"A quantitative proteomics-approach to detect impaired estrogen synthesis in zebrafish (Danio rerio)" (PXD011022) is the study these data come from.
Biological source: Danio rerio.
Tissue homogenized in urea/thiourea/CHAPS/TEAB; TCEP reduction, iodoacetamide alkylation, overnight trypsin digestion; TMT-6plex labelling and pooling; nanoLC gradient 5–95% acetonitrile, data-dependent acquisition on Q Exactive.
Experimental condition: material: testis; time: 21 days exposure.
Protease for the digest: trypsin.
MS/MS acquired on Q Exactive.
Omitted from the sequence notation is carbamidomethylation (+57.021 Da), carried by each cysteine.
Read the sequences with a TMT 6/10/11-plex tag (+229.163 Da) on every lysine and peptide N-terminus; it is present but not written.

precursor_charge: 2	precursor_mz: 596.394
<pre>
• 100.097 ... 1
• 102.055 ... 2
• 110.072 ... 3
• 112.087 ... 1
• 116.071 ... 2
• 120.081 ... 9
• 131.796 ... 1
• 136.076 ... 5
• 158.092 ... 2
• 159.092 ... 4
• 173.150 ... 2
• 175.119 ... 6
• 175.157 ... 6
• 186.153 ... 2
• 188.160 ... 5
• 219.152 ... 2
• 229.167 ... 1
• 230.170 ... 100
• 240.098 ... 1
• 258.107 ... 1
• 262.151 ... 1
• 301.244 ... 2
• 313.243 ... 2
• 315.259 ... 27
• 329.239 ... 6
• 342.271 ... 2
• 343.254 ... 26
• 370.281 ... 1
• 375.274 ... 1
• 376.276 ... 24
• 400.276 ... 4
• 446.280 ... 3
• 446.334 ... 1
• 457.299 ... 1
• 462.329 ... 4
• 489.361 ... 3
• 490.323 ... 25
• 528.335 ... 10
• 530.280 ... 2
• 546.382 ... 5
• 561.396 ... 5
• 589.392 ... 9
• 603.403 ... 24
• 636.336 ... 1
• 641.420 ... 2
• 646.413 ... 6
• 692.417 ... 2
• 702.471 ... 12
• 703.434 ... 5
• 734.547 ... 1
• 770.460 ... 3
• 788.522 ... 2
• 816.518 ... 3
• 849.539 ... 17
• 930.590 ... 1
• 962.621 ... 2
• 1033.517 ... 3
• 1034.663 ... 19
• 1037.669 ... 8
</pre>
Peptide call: IFVGGLK
Certainty: 0.70
Alternative assignments: IFVGGIK (0.30)
The sequence fits with Ile and with Leu.
Observed mass: 1190.773 Da
Annotation for the leading candidate:
| m/z | ion |
|---|---|
| 230.170 | tag ion |
| 315.259 | a1 |
| 343.254 | b1 |
| 490.323 | b2 |
| 603.403 | y4 |
| 376.276 | y1 |
| 849.539 | y6 |
| 702.471 | y5 |
| 589.392 | b3 |
| 120.081 | imm. F |
| 646.413 | b4 |
| 546.382 | y3 |
| 561.396 | a3 |
| 703.434 | b5 |
| 462.329 | a2 |
| 816.518 | b6 |
| 489.361 | y2 |
| 788.522 | a6 |